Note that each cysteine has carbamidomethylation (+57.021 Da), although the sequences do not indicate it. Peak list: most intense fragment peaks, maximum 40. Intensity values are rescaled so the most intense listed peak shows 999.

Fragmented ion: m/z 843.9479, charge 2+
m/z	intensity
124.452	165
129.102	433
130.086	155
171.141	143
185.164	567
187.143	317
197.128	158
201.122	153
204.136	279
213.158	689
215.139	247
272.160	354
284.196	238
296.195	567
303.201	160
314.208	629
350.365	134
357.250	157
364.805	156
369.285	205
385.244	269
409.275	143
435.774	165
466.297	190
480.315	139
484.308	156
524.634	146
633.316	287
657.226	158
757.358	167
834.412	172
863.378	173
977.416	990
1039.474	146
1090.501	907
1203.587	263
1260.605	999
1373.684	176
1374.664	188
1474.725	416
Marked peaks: {"204.136": "y(2) +GK", "303.201": "y(3) +V", "633.316": "y(6) +ENS", "863.378": "y(8) +DD", "977.416": "y(9) +N", "1090.501": "y(10) +I", "1203.587": "y(11) +L", "1260.605": "y(12) +G", "1373.684": "y(13) +L", "1474.725": "y(14) +T", "213.158": "b(2) +IV", "314.208": "b(3) +T", "484.308": "b(5) +LG", "129.102": "y(1)-H2O", "130.086": "y(1)-NH3", "296.195": "b(3)-H2O", "409.275": "b(4)-H2O", "466.297": "b(5)-H2O", "185.164": "a(2)", "187.143": "internal-TL-CO", "197.128": "internal-TL-H2O", "201.122": "internal-VT", "215.139": "internal-TL", "272.160": "internal-TLG", "284.196": "internal-LGL", "385.244": "internal-TLGL"}
Sequences that fit:
* IVTLGLINDDENSVGK	secure
Modified residues: none; Precursor error: -1.4 ppm; Intensity explained: 82%; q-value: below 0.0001; Protein's organism: Bacillus atrophaeus; Stretches of unproven order: I1-V2, E11-S13, G15-K16

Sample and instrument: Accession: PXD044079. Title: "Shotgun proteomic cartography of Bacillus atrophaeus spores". Species of origin: Bacillus atrophaeus ATCC 9372. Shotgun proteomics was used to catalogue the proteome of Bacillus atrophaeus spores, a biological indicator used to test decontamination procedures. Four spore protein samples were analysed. Experimental condition: strain: ATCC 9372; material: spores; extract: SDS-PAGE single band, trypsin digest. The protease here was trypsin. Instrument: Q Exactive HF.